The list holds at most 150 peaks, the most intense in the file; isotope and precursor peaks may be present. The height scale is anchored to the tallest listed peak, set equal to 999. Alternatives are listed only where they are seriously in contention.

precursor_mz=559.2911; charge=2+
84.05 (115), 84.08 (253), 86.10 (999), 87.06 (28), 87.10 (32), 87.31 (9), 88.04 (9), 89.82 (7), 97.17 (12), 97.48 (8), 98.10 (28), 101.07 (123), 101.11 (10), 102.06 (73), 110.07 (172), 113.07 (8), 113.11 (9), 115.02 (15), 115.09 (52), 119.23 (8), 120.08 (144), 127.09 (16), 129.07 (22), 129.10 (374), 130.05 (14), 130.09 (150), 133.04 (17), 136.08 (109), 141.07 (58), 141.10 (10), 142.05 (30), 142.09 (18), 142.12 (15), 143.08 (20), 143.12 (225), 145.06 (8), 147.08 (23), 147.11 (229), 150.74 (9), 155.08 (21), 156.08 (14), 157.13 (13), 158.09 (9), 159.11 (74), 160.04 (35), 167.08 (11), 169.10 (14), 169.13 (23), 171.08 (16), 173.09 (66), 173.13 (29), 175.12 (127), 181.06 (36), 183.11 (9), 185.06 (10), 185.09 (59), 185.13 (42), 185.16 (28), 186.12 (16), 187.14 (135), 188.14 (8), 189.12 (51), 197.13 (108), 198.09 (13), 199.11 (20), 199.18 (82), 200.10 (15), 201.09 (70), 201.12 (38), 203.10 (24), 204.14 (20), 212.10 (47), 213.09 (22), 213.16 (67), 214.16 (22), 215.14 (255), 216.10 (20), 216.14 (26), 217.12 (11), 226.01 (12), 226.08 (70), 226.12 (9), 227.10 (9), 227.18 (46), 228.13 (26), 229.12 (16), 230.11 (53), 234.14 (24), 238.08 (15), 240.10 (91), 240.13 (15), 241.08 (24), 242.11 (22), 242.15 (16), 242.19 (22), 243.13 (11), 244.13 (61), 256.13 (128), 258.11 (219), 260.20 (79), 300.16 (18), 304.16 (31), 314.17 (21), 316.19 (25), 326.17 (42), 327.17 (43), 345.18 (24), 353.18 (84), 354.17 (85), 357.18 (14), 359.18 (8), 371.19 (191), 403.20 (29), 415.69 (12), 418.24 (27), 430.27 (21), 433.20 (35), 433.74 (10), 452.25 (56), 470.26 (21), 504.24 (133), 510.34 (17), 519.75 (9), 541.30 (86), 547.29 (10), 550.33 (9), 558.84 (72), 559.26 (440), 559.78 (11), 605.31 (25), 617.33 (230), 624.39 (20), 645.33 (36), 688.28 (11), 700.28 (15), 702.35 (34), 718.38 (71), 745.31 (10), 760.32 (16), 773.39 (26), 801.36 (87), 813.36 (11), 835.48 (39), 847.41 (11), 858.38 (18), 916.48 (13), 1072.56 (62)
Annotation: 84.05 imm. E-H2O | 84.08 imm. K-NH3 | 86.10 imm. L/I | 87.10 imm. L/I 13C | 88.04 imm. D | 101.11 a1 | 102.06 imm. E | 129.10 y1-H2O | 130.09 y1-NH3 | 147.11 y1 | 216.14 a2 | 217.12 y2-NH3 | 226.12 b2-H2O | 227.10 b2-NH3 | 234.14 y2 | 244.13 b2 | 327.17 b3-H2O | 345.18 b3 | 605.31 y5 | 702.35 y6 | 773.39 y7
Ranked matches:
1) KDTAPEELSK (0.99)
Calculated mass: 1116.5663 Da | Precursor mass error: +1.2 ppm | Source protein: Histone-lysine N-methyltransferase 2A (Kmt2a, P55200) | Protein's organism: Mus musculus | Observed mass: 1116.568 Da | Order not shown by the fragments: K1-D2, E6-L8

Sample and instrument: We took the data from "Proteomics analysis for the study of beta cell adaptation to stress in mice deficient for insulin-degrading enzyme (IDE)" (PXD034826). The sample derives from Mus musculus. Experimental condition: strain: NOD; material: pancreatic islets. The sample was digested using trypsin. The mass spectrometer used for acquisition was timsTOF. The peak lists were processed by MaxQuant, which moves fragments of known charge to their 1+ m/z.